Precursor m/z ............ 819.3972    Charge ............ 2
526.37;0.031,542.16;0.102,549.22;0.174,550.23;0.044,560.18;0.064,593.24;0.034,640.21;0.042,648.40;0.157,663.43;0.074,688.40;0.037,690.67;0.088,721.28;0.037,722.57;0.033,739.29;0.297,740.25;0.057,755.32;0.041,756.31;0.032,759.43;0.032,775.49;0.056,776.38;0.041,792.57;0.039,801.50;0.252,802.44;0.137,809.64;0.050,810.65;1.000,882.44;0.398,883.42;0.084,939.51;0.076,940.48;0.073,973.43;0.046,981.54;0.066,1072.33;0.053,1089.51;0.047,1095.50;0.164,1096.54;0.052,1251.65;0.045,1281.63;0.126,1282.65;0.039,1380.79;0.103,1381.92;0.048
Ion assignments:
| m/z | ion |
|---|---|
| 810.65 | precursor-H2O 2+ |
| 882.44 | y_7 |
| 739.29 | b_7-NH3 |
| 549.22 | y_4 |
| 1095.50 | y_9 |
| 648.40 | y_5 |
| 1281.63 | y_11 |
| 1380.79 | y_12 |
| 690.67 | y_12 2+ |
| 883.42 | y_7 M+1 |
| 981.54 | y_8 |
| 740.25 | b_7-NH3 M+1 |
| 1096.54 | y_9 M+1 |
| 1381.92 | y_12 M+1 |
| 1089.51 | b_10 |
| 973.43 | b_9-NH3 |
| 550.23 | y_4 M+1 |
| 640.21 | b_6-NH3 |
| 755.32 | y_13 2+ |
| 1282.65 | y_11 M+1 |
| 526.37 | b_5-NH3 |
Candidate: QEVGENVAYVC[+57.0215]ELK (prob. 0.99)
Modifications: carbamidomethylation on C11 | Calculated mass: 1636.7767 Da | Mass error: +1.9 ppm | Bonds covered: 8 of 13 | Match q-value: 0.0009 | Source protein: DNA ligase (ligA, A0A7W0C0I8) | Residues whose order the peaks leave open: G4-E5, A8-Y9, C11-K14

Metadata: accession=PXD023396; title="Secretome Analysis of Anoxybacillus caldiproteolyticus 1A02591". Sample from Thermaerobacillus caldiproteolyticus. Secreted proteases of a thermophilic deep-sea hydrothermal vent bacterium were surveyed to understand its role in organic nitrogen degradation. The strain was grown in casein medium and the culture supernatant proteome was analysed in a single run. Conditions of this sample: strain: 1A02591; material: culture supernatant (secretome); medium: casein medium (0.3% casein, 0.2% yeast extract, artificial seawater, pH 7.5); time: 12 h growth at 55°C; extract: TCA/acetone precipitated proteins, trypsin digest; genome: JAEILW000000000. Peptides were generated by digestion with trypsin. Setup: LTQ Orbitrap Elite, CID. Fragments were measured at unit resolution, so match them within 0.5 m/z.